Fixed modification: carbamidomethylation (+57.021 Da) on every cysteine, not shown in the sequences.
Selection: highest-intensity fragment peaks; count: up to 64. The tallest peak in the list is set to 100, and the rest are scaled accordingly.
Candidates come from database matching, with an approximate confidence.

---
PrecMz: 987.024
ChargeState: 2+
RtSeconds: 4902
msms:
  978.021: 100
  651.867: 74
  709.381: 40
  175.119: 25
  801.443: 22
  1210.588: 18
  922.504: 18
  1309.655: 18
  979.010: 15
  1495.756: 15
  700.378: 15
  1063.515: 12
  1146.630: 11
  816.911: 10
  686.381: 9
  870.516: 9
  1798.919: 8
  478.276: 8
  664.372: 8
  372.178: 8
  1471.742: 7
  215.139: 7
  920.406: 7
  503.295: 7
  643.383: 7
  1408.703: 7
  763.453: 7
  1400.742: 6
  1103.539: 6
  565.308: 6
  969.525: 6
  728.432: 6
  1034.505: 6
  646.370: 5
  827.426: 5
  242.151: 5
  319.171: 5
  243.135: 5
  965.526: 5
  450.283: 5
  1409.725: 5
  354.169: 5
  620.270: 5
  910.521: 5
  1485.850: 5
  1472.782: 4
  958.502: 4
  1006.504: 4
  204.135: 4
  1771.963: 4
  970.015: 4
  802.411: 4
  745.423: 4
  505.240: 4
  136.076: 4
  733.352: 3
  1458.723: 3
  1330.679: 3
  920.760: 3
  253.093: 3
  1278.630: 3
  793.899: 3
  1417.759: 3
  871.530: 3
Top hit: IGAVHSVVFGGFSPDSLAGR
Conf.: 0.90
Theoretical neutral mass: 1972.0167 Da; Share of listed intensity explained: 43%; Protein match: Acetyl-coenzyme A synthetase (acs, A0ABX6EJQ9); Precursor neutral mass: 1972.033 Da; Residues whose order the peaks leave open: I1-A3, G11-F12, S13-D15, S16-G19
Annotation: 175.12 y1 | 503.30 y5 | 802.41 y8 | 1006.50 y10 | 1063.52 y11 | 1210.59 y12 | 1309.66 y13 | 1408.70 y14 | 1495.76 y15 | 816.91 y16++ | 242.15 b3 | 478.28 b5 | 565.31 b6 | 664.37 b7 | 763.45 b8 | 910.52 b9 | 1798.92 b19 | 646.37 b7-H2O | 745.42 b8-H2O | 450.28 a5 | 978.02 precursor-H2O++

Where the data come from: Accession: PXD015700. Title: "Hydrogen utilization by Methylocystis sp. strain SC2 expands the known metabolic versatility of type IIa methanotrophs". This one is from Methylocystis hydrogenophila. Sample conditions: strain: SC2; material: cells. Digestion enzyme: trypsin. Tandem mass spectra were obtained on Q Exactive.